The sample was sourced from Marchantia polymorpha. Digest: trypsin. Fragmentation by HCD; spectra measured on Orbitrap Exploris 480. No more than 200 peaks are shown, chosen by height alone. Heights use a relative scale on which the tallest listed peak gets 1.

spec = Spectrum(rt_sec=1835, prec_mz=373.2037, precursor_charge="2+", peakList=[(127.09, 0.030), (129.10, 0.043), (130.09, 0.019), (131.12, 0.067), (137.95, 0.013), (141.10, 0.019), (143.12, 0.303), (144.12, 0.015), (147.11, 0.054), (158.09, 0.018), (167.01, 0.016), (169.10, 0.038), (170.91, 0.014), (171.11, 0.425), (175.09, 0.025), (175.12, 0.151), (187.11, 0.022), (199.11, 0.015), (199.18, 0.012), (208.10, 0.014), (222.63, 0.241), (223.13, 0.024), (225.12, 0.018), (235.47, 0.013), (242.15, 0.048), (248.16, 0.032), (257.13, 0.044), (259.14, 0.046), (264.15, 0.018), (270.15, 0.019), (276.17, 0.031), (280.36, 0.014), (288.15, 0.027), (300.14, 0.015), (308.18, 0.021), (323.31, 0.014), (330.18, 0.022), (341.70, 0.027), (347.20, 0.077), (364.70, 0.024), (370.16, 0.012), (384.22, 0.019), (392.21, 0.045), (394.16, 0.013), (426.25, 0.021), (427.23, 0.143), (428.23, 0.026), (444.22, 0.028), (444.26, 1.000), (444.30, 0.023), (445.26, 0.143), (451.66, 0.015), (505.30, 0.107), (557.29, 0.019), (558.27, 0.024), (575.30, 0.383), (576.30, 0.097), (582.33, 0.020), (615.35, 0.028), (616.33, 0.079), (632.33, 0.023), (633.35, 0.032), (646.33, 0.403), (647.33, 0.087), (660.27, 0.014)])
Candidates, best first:
1. VAMPATR (99%)
Mods: none
Elemental formula: C31H56N10O9S
Monoisotopic mass: 744.3952 Da
Precursor mass error: -3.2 ppm
Protein match: Ketol-acid reductoisomerase, chloroplastic (Mp_1g12950, A0AAF6APK1)
Protein's organism: Marchantia polymorpha
Neutral mass: 744.393 Da
Specificity: one end was not made by the enzyme
Order taken from the database: none
Matched peaks:
mz,ion
444.26,y4
171.11,b2
646.33,y6
575.30,y5
143.12,a2
222.63,y4^2
175.12,y1
427.23,y4-17
445.26,y4 13C
576.30,y5 13C
647.33,y6 13C
347.20,y3
259.14,y2-17
169.10,internal PA
276.17,y2
288.15,y5^2
428.23,y4-17 13C
223.13,y4^2 13C
558.27,y5-17
330.18,y3-17
426.25,y4-18
557.29,y5-18
270.15,internal PAT
141.10,internal PA-28
158.09,y1-17
300.14,internal AMP
144.12,a2 13C